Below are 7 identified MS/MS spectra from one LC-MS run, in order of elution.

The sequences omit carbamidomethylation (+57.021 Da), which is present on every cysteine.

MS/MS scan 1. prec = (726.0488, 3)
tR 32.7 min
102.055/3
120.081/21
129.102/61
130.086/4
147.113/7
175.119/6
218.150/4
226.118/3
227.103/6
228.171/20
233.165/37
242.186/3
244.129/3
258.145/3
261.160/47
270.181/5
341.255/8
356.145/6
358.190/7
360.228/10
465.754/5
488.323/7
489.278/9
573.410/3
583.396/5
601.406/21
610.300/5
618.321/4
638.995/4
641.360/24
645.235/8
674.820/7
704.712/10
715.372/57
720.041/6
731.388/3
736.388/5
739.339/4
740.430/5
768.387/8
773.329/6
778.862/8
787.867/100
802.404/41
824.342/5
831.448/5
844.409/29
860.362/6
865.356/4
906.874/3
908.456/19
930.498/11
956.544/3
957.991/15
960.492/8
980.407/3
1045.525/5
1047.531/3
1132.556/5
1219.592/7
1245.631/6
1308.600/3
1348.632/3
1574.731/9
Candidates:
1) FLVKIPEESSDKSPETVNR at M+1, fairly high, 90%
Modified residues: none | Elemental formula: C95H155N25O33 | Share of listed intensity explained: 75%
Assigned peaks:
| m/z | ion |
|---|---|
| 102.055 | Imm-E |
| 120.081 | Imm-F |
| 175.119 | y1 |
| 227.103 | PE internal |
| 228.171 | VK internal |
| 233.165 | a2 |
| 242.186 | KI internal |
| 244.129 | DK internal |
| 261.160 | b2 |
| 341.255 | LVK internal |
| 356.145 | PEE internal |
| 358.190 | y6++ |
| 360.228 | b3 |
| 465.754 | y8++ |
| 488.323 | b4 |
| 489.278 | y4 |
| 573.410 | a5 |
| 583.396 | b5-H2O |
| 601.406 | b5 |
| 610.300 | y11++ |
| 618.321 | y5 |
| 638.995 | y17+++ |
| 645.235 | PEESSD internal |
| 674.820 | y12++ |
| 715.372 | y6 |
| 720.041 | parent-NH3+++ |
| 739.339 | y13++ |
| 778.862 | y14-H2O++ |
| 787.867 | y14++ |
| 802.404 | y7 |
| 844.409 | y15++ |
| 908.456 | y16++ |
| 930.498 | y8 |
| 956.544 | b8 |
| 957.991 | y17++ |
| 1045.525 | y9 |
| 1132.556 | y10 |
| 1219.592 | y11 |
| 1245.631 | b11 |
| 1348.632 | y12 |
| 1574.731 | y14 |

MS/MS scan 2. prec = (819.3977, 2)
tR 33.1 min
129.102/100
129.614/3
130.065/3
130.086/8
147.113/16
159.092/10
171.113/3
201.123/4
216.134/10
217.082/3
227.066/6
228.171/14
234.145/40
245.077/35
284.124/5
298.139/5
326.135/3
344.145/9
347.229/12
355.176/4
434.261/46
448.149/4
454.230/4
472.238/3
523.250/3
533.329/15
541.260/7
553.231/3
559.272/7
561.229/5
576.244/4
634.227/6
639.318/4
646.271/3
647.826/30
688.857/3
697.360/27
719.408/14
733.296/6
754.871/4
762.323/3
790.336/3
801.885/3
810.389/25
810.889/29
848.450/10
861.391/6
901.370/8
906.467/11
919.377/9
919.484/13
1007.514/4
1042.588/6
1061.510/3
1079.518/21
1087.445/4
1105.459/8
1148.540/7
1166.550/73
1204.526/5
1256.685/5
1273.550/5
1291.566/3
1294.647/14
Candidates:
1) EDVKSCAEWVSLSK, high, 99%
Modified residues: only the fixed ones | Elemental formula: C70H112N18O25S | Precursor error: +2.5 ppm | Share of listed intensity explained: 88% | Protein's organism: Homo sapiens
Assigned peaks:
| m/z | ion |
|---|---|
| 129.102 | y1-H2O |
| 130.086 | y1-NH3 |
| 147.113 | y1 |
| 159.092 | Imm-W |
| 201.123 | SL internal |
| 216.134 | y2-H2O |
| 217.082 | a2 |
| 227.066 | b2-H2O |
| 228.171 | VK internal |
| 234.145 | y2 |
| 245.077 | b2 |
| 326.135 | b3-H2O |
| 344.145 | b3 |
| 347.229 | y3 |
| 434.261 | y4 |
| 448.149 | SCAE internal |
| 454.230 | b4-H2O |
| 472.238 | b4 |
| 533.329 | y5 |
| 541.260 | b5-H2O |
| 553.231 | b9++ |
| 559.272 | b5 |
| 639.318 | y11-NH3++ |
| 647.826 | y11++ |
| 697.360 | y12++ |
| 719.408 | y6 |
| 754.871 | y13++ |
| 790.336 | b7 |
| 810.389 | parent-H2O++ |
| 810.889 | parent-NH3++ |
| 848.450 | y7 |
| 901.370 | b8-H2O |
| 919.377 | b8 |
| 919.484 | y8 |
| 1061.510 | y9-H2O |
| 1079.518 | y9 |
| 1087.445 | b9-H2O |
| 1105.459 | b9 |
| 1148.540 | y10-H2O |
| 1166.550 | y10 |
| 1204.526 | b10 |
| 1273.550 | b11-H2O |
| 1291.566 | b11 |
| 1294.647 | y11 |

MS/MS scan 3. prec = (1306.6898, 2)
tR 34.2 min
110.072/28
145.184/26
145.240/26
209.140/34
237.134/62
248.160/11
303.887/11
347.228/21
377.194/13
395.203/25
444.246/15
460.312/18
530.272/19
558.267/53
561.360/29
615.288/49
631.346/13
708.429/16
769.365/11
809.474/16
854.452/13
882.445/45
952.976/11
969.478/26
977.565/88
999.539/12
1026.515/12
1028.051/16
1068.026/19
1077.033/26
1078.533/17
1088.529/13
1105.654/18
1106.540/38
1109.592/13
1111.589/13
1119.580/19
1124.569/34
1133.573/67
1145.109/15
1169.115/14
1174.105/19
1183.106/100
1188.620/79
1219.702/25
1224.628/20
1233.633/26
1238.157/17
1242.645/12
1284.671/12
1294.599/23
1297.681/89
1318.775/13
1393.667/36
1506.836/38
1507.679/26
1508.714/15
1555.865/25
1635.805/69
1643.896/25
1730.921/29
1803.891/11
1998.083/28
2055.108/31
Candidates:
1) HVSAYGPGLSHGMVNKPATFTIVTK, high, 99%
Modified residues: none | Elemental formula: C118H186N32O33S | Precursor error: +2.7 ppm | Share of listed intensity explained: 87% | Protein's organism: Homo sapiens
Assigned peaks:
| m/z | ion |
|---|---|
| 110.072 | Imm-H |
| 209.140 | a2 |
| 237.134 | b2 |
| 248.160 | y2 |
| 347.228 | y3 |
| 377.194 | b4-H2O |
| 395.203 | b4 |
| 460.312 | y4 |
| 530.272 | a5 |
| 558.267 | b5 |
| 561.360 | y5 |
| 615.288 | b6 |
| 631.346 | PATFTI internal |
| 708.429 | y6 |
| 769.365 | b8 |
| 809.474 | y7 |
| 854.452 | a9 |
| 882.445 | b9 |
| 952.976 | b19++ |
| 969.478 | b10 |
| 977.565 | y9 |
| 999.539 | y19++ |
| 1026.515 | b20++ |
| 1028.051 | y20++ |
| 1068.026 | b21-H2O++ |
| 1077.033 | b21++ |
| 1088.529 | b11-H2O |
| 1105.654 | y10 |
| 1106.540 | b11 |
| 1109.592 | y21++ |
| 1124.569 | b22-H2O++ |
| 1133.573 | b22++ |
| 1145.109 | y22++ |
| 1174.105 | b23-H2O++ |
| 1183.106 | b23++ |
| 1188.620 | y23++ |
| 1219.702 | y11 |
| 1224.628 | b24-H2O++ |
| 1233.633 | b24++ |
| 1238.157 | y24++ |
| 1294.599 | b13 |
| 1297.681 | parent-H2O++ |
| 1318.775 | y12 |
| 1393.667 | b14 |
| 1506.836 | y14 |
| 1635.805 | b16 |
| 1643.896 | y15 |
| 1730.921 | y16 |
| 1803.891 | b18 |
| 1998.083 | y19 |
| 2055.108 | y20 |

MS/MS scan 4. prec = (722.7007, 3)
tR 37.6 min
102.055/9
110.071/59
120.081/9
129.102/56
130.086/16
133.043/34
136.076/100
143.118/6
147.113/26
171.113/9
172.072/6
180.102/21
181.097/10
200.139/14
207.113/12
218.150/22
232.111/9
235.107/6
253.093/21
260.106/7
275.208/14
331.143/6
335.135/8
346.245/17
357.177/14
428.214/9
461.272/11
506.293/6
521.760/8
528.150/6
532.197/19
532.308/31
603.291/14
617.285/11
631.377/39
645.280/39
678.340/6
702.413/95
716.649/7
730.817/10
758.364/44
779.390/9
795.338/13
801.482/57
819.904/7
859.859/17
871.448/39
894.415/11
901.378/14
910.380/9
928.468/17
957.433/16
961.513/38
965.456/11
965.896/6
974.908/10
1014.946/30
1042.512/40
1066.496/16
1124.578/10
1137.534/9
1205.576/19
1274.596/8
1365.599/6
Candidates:
1) AYCHILLGNYCVAVADAKK, high, 99%
Modified residues: only the fixed ones | Elemental formula: C96H152N26O27S2 | Precursor error: +1.9 ppm | Share of listed intensity explained: 75% | Protein's organism: Homo sapiens
Assigned peaks:
| m/z | ion |
|---|---|
| 110.071 | Imm-H |
| 129.102 | y1-H2O |
| 130.086 | y1-NH3 |
| 133.043 | Imm-C(cam) |
| 136.076 | Imm-Y |
| 143.118 | LG-CO internal |
| 147.113 | y1 |
| 171.113 | LG internal |
| 172.072 | GN internal |
| 200.139 | AK internal |
| 207.113 | a2 |
| 232.111 | CV-CO internal |
| 235.107 | b2 |
| 260.106 | CV internal |
| 275.208 | y2 |
| 331.143 | CVA internal |
| 335.135 | GNY internal |
| 346.245 | y3 |
| 357.177 | AVAD internal |
| 461.272 | y4 |
| 521.760 | b9++ |
| 532.197 | b4 |
| 532.308 | y5 |
| 603.291 | b10++ |
| 617.285 | a5 |
| 631.377 | y6 |
| 645.280 | b5 |
| 702.413 | y7 |
| 758.364 | b6 |
| 801.482 | y8 |
| 871.448 | b7 |
| 928.468 | b8 |
| 961.513 | y9 |
| 1042.512 | b9 |
| 1124.578 | y10 |
| 1205.576 | b10 |
| 1365.599 | b11 |

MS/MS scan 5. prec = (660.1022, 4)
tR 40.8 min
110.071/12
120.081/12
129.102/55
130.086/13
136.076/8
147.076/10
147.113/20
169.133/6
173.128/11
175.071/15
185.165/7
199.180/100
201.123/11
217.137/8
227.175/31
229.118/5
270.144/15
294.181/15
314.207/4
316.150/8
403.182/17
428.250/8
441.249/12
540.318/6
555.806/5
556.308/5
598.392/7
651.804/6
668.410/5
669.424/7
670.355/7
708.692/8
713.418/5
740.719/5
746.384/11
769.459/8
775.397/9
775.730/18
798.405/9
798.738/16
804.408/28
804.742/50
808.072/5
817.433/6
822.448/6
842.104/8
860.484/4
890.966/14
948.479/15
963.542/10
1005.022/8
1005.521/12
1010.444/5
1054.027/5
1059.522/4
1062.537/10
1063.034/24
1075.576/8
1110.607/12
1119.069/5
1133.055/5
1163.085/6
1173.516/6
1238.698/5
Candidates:
1) LLSSLDIDHNQYKFGHTKVFFK, high, 99%
Modified residues: none | Elemental formula: C124H185N31O33 | Precursor error: +1.7 ppm | Share of listed intensity explained: 81%
Assigned peaks:
| m/z | ion |
|---|---|
| 110.071 | Imm-H |
| 120.081 | Imm-F |
| 129.102 | y1-H2O |
| 130.086 | y1-NH3 |
| 136.076 | Imm-Y |
| 147.076 | SS-CO internal |
| 147.113 | y1 |
| 173.128 | LS-CO internal |
| 175.071 | SS internal |
| 199.180 | a2 |
| 201.123 | LS internal |
| 227.175 | b2 |
| 229.118 | LD internal |
| 294.181 | y2 |
| 314.207 | b3 |
| 316.150 | SLD internal |
| 403.182 | SSLD internal |
| 441.249 | y3 |
| 540.318 | y4 |
| 555.806 | y9++ |
| 556.308 | y9++ iso1 |
| 668.410 | y5 |
| 670.355 | y16+++ |
| 708.692 | y17+++ |
| 746.384 | y18+++ |
| 769.459 | y6 |
| 775.397 | y19+++ |
| 775.730 | y19+++ iso1 |
| 804.408 | y20+++ |
| 804.742 | y20+++ iso1 |
| 842.104 | y21+++ |
| 890.966 | y14++ |
| 948.479 | y15++ |
| 963.542 | y8 |
| 1005.022 | y16++ |
| 1005.521 | y16++ iso1 |
| 1054.027 | y17-NH3++ |
| 1062.537 | y17++ |
| 1063.034 | y17++ iso1 |
| 1110.607 | y9 |
| 1119.069 | y18++ |
| 1238.698 | y10 |
Likely co-fragmented peptide: IMNTFSVVPSPK, charge 2, m/z 660.35; its peaks: y4 428.250, y7 713.418, y8 860.484, y10 1075.576

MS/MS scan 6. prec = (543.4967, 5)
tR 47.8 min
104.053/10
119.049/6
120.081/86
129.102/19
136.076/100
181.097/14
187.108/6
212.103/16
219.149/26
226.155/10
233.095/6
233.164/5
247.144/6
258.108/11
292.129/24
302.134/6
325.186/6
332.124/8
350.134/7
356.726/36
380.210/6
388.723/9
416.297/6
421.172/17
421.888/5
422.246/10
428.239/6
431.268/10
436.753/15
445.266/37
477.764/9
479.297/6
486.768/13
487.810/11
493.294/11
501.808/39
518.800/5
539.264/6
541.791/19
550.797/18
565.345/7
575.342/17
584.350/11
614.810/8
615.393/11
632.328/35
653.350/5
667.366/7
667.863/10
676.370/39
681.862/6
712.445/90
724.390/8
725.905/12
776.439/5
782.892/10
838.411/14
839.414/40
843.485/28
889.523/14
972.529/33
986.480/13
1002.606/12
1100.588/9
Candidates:
1) KPKPNPNLLFSDVYQEMPAQLRK, high, 99%
Modified residues: none | Elemental formula: C123H197N33O34S | Precursor error: +1.8 ppm | Share of listed intensity explained: 81% | Protein's organism: Homo sapiens
Assigned peaks:
| m/z | ion |
|---|---|
| 104.053 | Imm-M |
| 120.081 | Imm-F |
| 129.102 | y1-H2O |
| 136.076 | Imm-Y |
| 212.103 | PN internal |
| 226.155 | b2 |
| 258.108 | QE internal |
| 292.129 | YQ internal |
| 302.134 | SDV internal |
| 325.186 | PNL internal |
| 332.124 | FSD-H2O internal |
| 350.134 | FSD internal |
| 356.726 | y6++ |
| 380.210 | b7-NH3++ |
| 388.723 | b7++ |
| 416.297 | y3 |
| 421.172 | YQE internal |
| 421.888 | y10+++ |
| 422.246 | y7++ |
| 436.753 | b8-NH3++ |
| 445.266 | b8++ |
| 477.764 | y8-H2O++ |
| 486.768 | y8++ |
| 493.294 | b9-NH3++ |
| 501.808 | b9++ |
| 541.791 | y9-H2O++ |
| 550.797 | y9++ |
| 565.345 | b5 |
| 575.342 | b10++ |
| 615.393 | y5 |
| 632.328 | y10++ |
| 667.366 | b12-H2O++ |
| 667.863 | b12-NH3++ |
| 676.370 | b12++ |
| 681.862 | y11++ |
| 712.445 | y6 |
| 725.905 | b13++ |
| 776.439 | b7 |
| 782.892 | y13++ |
| 843.485 | y7 |
| 889.523 | b8 |
| 972.529 | y8 |
| 1002.606 | b9 |
| 1100.588 | y9 |

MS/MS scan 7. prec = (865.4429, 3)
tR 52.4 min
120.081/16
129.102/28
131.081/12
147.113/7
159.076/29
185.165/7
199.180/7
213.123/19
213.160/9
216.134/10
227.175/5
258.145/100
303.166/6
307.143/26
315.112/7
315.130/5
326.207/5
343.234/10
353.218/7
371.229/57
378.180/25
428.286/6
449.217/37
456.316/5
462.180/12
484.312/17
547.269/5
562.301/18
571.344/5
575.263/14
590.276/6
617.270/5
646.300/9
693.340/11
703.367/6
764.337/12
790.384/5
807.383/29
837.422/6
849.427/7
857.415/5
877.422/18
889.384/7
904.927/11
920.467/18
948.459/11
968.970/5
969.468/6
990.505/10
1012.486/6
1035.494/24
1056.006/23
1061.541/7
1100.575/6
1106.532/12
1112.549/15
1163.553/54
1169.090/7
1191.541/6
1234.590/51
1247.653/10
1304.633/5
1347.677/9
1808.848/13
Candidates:
1) SAVLISSKPGCFIAGADINMLAACK, high, 99%
Modified residues: only the fixed ones | Elemental formula: C112H188N30O34S3 | Precursor error: +0.1 ppm | Share of listed intensity explained: 84% | Protein's organism: Homo sapiens
Assigned peaks:
| m/z | ion |
|---|---|
| 120.081 | Imm-F |
| 129.102 | y1-H2O |
| 131.081 | a2 |
| 147.113 | y1 |
| 159.076 | b2 |
| 185.165 | VL-CO internal |
| 199.180 | LI-CO internal |
| 213.160 | VL internal |
| 216.134 | SK internal |
| 227.175 | LI internal |
| 258.145 | b3 |
| 303.166 | SSK internal |
| 307.143 | y2 |
| 315.112 | PGC internal |
| 315.130 | AGAD internal |
| 343.234 | a4 |
| 353.218 | b4-H2O |
| 371.229 | b4 |
| 378.180 | y3 |
| 449.217 | y4 |
| 456.316 | a5 |
| 462.180 | PGCF internal |
| 484.312 | b5 |
| 562.301 | y5 |
| 571.344 | b6 |
| 575.263 | PGCFI internal |
| 646.300 | PGCFIA internal |
| 693.340 | y6 |
| 807.383 | y7 |
| 904.927 | y17++ |
| 920.467 | y8 |
| 968.970 | y18++ |
| 969.468 | y18++ iso1 |
| 1012.486 | y19++ |
| 1035.494 | y9 |
| 1056.006 | y20++ |
| 1100.575 | b11 |
| 1106.532 | y10 |
| 1112.549 | y21++ |
| 1163.553 | y11 |
| 1169.090 | y22++ |
| 1234.590 | y12 |
| 1247.653 | b12 |
| 1347.677 | y13 |
| 1808.848 | y17 |

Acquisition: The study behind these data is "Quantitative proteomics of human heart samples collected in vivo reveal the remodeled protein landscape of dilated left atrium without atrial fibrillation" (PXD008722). Organism of origin: Homo sapiens. Tissue homogenized, TCA precipitated, reduced/alkylated, Lys-C/trypsin in-solution digest, C18 SepPak desalting, high-pH reversed-phase prefractionation into 12 fractions; nano-LC C18 1 h gradient, Q Exactive HF, positive ESI, data-dependent Top12 HCD. Sample details: material: right atrium biopsy; clinical group: mitral valve regurgitation; fraction: 6. The proteins were cleaved with trypsin. Fragment ions were generated by HCD.